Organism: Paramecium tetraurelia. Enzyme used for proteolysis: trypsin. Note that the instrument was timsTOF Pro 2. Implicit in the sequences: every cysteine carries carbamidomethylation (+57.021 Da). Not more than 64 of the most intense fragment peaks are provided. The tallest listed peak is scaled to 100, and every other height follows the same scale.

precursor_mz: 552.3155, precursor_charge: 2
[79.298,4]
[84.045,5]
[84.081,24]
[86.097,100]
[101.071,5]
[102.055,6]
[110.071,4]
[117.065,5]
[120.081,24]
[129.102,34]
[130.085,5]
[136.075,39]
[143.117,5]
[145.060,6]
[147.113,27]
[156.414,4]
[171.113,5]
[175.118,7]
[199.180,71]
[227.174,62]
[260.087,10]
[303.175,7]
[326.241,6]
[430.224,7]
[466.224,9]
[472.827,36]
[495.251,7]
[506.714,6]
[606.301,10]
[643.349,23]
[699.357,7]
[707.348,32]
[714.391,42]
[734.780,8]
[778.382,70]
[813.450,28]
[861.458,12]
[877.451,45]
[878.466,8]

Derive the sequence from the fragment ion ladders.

Neutral mass 1102.616 Da (precursor m/z 552.3155, 2+).

y series read C-terminus first; origin at water plus a proton (19.018):
y1 175.118: +156.100 = R
y 606.301: +431.183 = a gap, left open
y 707.348: +101.047 = T
y 778.382: +71.034 = A
y 877.451: +99.069 = V
MH+ exceeds the last y ion by 226.17, corresponding to possibly L/I + L/I

Series: b; read from: N-terminus; start: a proton (1.007):
b2 227.174: +226.167 = possibly L/I + L/I
b3 326.241: +99.067 = V

Partial sequence: [226.167]VAT[431.183]R.

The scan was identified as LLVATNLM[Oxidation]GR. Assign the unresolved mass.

LL accounts for the 226.167 gap (calc. 226.168).
NLM[Oxidation]G accounts for the 431.183 gap (calc. 431.184).
Peptide mass: 1102.617 Da (calculated).

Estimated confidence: very high, 99%
Labelled peaks: 86.097 immonium L/I, 199.180 a2, 778.382 y7, 227.174 b2, 877.451 y8, 707.348 y6, 813.450 y8-CH4SO, 643.349 y6-CH4SO, 606.301 y5, 175.118 y1, 430.224 y8-H2O++, 326.241 b3, 171.113 internal VA, 143.117 internal VA-CO